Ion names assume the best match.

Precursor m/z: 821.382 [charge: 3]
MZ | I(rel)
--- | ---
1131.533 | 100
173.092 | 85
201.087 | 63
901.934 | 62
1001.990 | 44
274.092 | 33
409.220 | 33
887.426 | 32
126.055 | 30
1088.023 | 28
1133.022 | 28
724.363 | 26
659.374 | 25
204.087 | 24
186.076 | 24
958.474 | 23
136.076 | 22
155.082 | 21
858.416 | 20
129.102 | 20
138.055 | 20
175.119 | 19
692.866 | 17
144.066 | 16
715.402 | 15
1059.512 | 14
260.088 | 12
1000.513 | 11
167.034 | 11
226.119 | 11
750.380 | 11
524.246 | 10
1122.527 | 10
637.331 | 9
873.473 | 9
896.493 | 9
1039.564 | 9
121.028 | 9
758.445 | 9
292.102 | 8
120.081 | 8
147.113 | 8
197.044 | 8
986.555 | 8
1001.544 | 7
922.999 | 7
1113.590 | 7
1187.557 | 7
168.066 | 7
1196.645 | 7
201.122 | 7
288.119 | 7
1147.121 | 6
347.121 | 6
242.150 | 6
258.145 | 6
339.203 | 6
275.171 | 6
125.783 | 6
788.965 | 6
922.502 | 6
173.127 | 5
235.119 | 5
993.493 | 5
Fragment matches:
imm(Y)	136.076
a2+	173.092
internal SL-CO	173.127
y1+	175.119
b2+	201.087
internal SL	201.122
internal SGD	260.088
b3+	288.119
internal SGDS	347.121
y3+	409.220
y4+	524.246
y5+	637.331
y11++	692.866
y6+	724.363
y12++	750.380
y14++	858.416
y7+	887.426
y15++	901.934
y16++	958.474
y8+	1000.513
y17++	1001.990
y18++	1059.512
y19++	1088.023
y9+	1113.590
y20-H2O++	1122.527
y20++	1131.533
Possible sequences:
#1 AESGDSLSSEDRDLLYSIDAYR (0.99)
Mods: none; Chemical formula: C103H160N28O42; Theoretical neutral mass: 2461.1245 Da; Explained intensity: 60%; Backbone bonds with an ion: 17 of 21; Neutral mass: 2461.124 Da; Residues whose order the peaks leave open: A1-E2, S9-E10, R12-D13, A20-Y21

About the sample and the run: For digestion, trypsin was used. Fragmentation method: HCD.